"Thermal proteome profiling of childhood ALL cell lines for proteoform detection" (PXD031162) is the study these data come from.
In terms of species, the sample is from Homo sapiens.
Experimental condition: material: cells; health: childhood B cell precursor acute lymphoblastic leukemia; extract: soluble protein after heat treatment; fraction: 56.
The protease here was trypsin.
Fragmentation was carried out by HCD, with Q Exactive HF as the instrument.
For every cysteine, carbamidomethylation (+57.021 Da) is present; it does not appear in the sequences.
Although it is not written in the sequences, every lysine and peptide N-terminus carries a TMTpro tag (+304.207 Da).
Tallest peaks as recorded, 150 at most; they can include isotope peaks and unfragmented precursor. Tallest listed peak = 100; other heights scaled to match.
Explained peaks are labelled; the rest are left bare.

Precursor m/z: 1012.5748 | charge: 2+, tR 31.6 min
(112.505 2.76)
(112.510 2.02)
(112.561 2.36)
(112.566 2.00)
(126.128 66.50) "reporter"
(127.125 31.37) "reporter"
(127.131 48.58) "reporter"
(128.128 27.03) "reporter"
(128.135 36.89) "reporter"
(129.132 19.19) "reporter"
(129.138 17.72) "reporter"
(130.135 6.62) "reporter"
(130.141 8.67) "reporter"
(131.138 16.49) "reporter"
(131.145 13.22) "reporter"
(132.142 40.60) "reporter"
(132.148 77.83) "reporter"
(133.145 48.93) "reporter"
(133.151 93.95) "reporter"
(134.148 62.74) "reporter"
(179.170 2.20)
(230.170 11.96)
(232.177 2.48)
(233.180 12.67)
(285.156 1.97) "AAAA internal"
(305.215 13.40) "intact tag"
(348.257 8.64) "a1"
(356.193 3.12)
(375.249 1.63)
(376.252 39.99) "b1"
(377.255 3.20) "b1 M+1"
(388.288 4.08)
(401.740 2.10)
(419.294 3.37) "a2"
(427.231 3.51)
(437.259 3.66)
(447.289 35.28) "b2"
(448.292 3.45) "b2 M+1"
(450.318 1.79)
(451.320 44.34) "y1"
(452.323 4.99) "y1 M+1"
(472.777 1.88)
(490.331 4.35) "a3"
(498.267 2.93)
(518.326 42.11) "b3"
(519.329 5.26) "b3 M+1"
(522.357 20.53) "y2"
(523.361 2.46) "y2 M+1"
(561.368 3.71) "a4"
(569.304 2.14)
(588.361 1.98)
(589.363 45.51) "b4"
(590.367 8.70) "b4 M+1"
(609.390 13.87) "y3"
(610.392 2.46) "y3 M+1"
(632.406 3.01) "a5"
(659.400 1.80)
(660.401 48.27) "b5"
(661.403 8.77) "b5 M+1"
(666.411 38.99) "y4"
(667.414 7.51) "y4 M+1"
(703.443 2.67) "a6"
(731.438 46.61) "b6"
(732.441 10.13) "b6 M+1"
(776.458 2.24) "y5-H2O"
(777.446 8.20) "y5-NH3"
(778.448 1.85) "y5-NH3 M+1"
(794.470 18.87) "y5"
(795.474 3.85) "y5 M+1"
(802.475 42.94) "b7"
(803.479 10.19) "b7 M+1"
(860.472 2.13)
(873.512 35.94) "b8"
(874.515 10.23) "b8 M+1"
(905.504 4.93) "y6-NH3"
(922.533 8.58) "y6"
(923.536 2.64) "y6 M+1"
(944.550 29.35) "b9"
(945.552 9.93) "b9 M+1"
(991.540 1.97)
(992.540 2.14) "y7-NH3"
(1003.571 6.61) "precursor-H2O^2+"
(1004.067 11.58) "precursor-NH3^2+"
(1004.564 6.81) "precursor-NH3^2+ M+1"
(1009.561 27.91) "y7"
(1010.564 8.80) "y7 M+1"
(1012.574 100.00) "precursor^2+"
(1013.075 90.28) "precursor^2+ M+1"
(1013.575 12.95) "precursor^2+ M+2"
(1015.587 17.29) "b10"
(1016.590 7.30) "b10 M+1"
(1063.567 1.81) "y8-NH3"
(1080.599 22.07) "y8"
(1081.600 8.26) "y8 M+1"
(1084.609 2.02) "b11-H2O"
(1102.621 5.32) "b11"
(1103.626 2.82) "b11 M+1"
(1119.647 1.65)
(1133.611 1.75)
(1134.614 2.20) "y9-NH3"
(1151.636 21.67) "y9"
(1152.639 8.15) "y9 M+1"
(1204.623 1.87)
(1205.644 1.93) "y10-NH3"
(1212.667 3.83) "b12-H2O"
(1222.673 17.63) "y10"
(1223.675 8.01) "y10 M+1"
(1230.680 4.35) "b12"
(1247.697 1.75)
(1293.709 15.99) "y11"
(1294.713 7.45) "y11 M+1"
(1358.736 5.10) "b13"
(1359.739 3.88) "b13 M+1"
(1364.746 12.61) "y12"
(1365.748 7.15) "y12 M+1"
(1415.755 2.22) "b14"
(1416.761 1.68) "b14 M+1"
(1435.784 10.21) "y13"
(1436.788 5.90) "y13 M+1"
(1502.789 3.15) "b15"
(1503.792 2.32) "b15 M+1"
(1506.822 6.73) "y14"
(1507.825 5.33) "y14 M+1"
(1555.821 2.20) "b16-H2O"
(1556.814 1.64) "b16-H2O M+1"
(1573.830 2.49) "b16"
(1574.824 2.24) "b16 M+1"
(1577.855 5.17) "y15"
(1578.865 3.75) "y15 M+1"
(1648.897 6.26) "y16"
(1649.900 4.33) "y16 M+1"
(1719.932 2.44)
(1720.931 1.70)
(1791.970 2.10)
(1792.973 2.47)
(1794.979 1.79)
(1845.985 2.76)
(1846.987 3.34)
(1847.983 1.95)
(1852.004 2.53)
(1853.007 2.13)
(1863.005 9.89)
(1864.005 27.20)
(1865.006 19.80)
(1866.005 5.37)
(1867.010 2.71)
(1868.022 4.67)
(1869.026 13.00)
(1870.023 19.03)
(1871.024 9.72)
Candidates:
1) AAAAAAAAAASQQGSAK, probability 99%
Modified residues: only the fixed ones; Formula: C73[13C]14H148N22[15N]4O28; Monoisotopic mass: 2023.1307 Da; Matched intensity: 89%; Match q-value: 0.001; Protein: F-box-like/WD repeat-containing protein TBL1XR1 (TBL1XR1, Q9BZK7); Taxon: Homo sapiens; Observed mass: 2023.135 Da